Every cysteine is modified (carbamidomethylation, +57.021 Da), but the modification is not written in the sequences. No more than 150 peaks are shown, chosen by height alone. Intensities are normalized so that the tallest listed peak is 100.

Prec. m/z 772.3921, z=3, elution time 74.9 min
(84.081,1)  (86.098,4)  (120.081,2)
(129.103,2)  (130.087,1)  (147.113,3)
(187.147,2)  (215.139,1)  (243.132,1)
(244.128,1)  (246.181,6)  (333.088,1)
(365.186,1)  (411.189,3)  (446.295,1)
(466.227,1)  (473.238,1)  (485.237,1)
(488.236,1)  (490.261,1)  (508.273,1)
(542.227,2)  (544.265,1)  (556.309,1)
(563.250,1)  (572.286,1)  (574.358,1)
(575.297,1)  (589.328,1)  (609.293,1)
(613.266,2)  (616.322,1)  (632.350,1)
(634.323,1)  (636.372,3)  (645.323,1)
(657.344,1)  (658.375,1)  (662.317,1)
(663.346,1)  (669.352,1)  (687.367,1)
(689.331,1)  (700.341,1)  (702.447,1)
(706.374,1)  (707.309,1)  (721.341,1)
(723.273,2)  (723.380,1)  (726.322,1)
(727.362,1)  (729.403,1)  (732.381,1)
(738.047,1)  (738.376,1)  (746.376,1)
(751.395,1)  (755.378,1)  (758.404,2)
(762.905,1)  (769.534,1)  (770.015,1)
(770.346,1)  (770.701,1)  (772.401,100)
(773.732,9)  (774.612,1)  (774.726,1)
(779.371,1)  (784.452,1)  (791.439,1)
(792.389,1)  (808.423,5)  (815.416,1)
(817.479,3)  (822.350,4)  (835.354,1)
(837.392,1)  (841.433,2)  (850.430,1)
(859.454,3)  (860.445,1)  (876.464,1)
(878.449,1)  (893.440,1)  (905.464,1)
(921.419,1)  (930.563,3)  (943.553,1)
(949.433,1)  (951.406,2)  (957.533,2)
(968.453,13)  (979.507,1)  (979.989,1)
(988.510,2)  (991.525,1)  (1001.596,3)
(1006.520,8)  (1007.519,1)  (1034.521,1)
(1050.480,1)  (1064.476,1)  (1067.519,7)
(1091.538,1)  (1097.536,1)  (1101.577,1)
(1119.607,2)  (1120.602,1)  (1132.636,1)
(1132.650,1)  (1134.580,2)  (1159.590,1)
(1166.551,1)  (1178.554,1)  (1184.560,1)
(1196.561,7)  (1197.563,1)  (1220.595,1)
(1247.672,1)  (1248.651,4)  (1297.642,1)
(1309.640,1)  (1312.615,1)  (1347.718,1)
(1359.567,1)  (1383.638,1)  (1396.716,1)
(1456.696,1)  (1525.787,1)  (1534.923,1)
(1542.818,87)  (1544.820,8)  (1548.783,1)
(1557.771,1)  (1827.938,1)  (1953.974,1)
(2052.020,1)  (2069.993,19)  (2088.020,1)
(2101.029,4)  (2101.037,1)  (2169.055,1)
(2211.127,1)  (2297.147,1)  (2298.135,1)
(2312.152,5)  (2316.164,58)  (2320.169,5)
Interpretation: LTSADKAATFIEVCGDKFDVK
Assignment confidence: 99%
Other candidates: none found
PTMs: only the fixed ones | Molecular formula: C102H163N25O34S | Share of listed intensity explained: 25% | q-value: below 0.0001 | Precursor neutral mass: 2314.154 Da | Residues whose order the peaks leave open: L1-T2, S3-D5, F18-D19
What each peak is: 2069.99 = b19, 968.45 = y8, 1006.52 = b10, 1067.52 = y9, 1196.56 = y10, 246.18 = y2, 808.42 = y7, 86.10 = imm L/I, 1248.65 = b12, 2101.03 = y19, 859.45 = b9, 636.37 = y5, 147.11 = y1, 129.10 = y1-H2O, 1119.61 = b11, 120.08 = imm F, 758.40 = b8, 988.51 = b10-H2O, 841.43 = b9-H2O, 187.15 = a2, 1309.64 = y11, 687.37 = b7, 508.27 = y4, 84.08 = imm K-NH3, 1007.52 = b10 M+1, 215.14 = b2, 1827.94 = y16, 616.32 = b6, 1178.55 = y10-H2O, 130.09 = y1-NH3, 850.43 = y15²⁺, 1557.77 = y13, 2169.06 = b20, 488.24 = b5, 1347.72 = b13, 905.46 = y16-H2O²⁺, 244.13 = int(AAT), 1120.60 = b11 M+1, 751.40 = y6, 669.35 = b7-H2O, 490.26 = y4-H2O, 1197.56 = y10 M+1, 333.09 = int(CGD)

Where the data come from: Origin (species): Pseudomonas fluorescens. Recorded for this sample: material: cells; medium: BHI broth; time: 24 h growth; extract: whole-cell lysate, tryptic digest. The protease used was trypsin. These spectra were measured on TripleTOF 6600.